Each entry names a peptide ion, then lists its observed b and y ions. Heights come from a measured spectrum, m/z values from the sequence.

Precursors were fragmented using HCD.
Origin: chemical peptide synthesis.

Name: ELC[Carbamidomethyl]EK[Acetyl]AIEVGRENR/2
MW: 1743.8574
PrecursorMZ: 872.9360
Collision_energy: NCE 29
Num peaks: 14
175.119 360 y1
289.162 669 y2
418.204 120 y3
522.283 110 y9^2+
607.336 579 y10^2+
671.857 110 y11^2+
730.395 450 y6
751.873 300 y12^2+
808.415 999 y13^2+
859.438 100 y7
886.434 70 b7
1043.559 90 y9
1456.710 310 b12
1570.753 130 b13

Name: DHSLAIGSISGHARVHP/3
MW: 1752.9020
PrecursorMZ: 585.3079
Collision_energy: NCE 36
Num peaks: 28
116.071 919 y1
253.093 999 b2
253.130 40 y2
340.125 290 b3
358.701 30 y6^2+
387.212 20 y7^2+
430.728 40 y8^2+
453.209 100 b4
487.270 20 y9^2+
508.299 50 y4
524.246 260 b5
559.297 80 y11^2+
579.336 110 y5
615.839 60 y12^2+
637.330 80 b6
651.357 90 y13^2+
694.352 90 b7
701.863 40 b14^2+
707.899 40 y14^2+
716.395 90 y6
751.415 70 y15^2+
773.417 140 y7
781.384 70 b8
819.945 30 y16^2+
860.449 270 y8
973.533 60 y9
1060.565 40 y10
1117.586 130 y11

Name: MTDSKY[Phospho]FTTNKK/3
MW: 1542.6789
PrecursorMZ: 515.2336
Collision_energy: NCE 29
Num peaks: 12
147.113 50 y1
233.095 90 b2
275.208 20 y2
389.251 30 y3
490.298 60 y4
555.273 50 y8^2+
591.346 80 y5
598.789 340 y9^2+
656.303 559 y10^2+
706.826 999 y11^2+
738.414 40 y6
981.444 70 y7

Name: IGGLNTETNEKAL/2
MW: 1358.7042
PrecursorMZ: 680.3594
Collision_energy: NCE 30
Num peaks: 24
132.102 120 y1
171.113 350 b2
203.139 230 y2
228.134 999 b3
331.234 390 y3
341.218 180 b4
455.261 140 b5
460.277 100 y4
556.309 70 b6
574.320 190 y5
614.812 230 b12^2+
623.817 70 y12^2+
675.367 410 y6
685.352 110 b7
786.399 120 b8
804.410 400 y7
900.442 70 b9
905.457 460 y8
1019.500 679 y9
1029.485 110 b10
1132.584 70 y10
1189.606 200 y11
1228.617 70 b12
1246.627 440 y12

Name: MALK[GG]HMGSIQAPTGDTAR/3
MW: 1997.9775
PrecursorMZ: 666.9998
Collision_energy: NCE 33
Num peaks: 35
175.119 60 y1
203.085 110 b2
246.156 10 y2
316.169 20 b3
347.204 160 y3
359.180 280 y7^2+
394.698 20 y8^2+
462.231 30 y4
485.733 30 b8^2+
519.252 150 y5
542.276 30 b9^2+
558.307 20 b4
606.305 40 b10^2+
620.300 250 y6
641.823 20 b11^2+
695.366 60 b5
717.353 999 y7
721.346 20 y14^2+
769.384 20 b14^2+
788.390 370 y8
826.406 40 b6
842.415 20 y15^2+
883.428 30 b7
898.957 10 y16^2+
916.448 140 y9
934.476 40 y17^2+
970.460 80 b8
1029.532 10 y10
1083.544 60 b9
1116.564 10 y11
1173.586 30 y12
1211.602 30 b10
1282.640 50 b11
1304.626 20 y13
1441.685 10 y14

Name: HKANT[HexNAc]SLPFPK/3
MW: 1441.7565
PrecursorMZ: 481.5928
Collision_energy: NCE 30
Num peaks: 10
147.113 60 y1
244.166 999 y2
244.647 30 y4^2+
266.161 370 b2
337.198 50 b3
391.234 70 y3
451.241 30 b4
488.287 430 y4
601.371 50 y5
688.403 50 y6

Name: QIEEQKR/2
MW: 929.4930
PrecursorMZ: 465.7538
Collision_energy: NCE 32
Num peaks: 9
175.119 268 y1
242.150 45 b2
303.214 119 y2
345.182 60 y5^2+
401.725 60 y6^2+
431.272 239 y3
560.315 343 y4
689.358 999 y5
802.442 75 y6

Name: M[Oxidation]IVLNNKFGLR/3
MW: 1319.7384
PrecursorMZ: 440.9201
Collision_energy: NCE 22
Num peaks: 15
175.119 20 y1
246.650 30 y4^2+
261.127 110 b2
310.698 20 y5^2+
345.224 100 y3
360.195 80 b3
367.719 40 y6^2+
424.741 170 y7^2+
473.279 20 b4
481.283 440 y8^2+
492.293 220 y4
530.817 999 y9^2+
587.359 130 y10^2+
620.388 10 y5
848.474 20 y7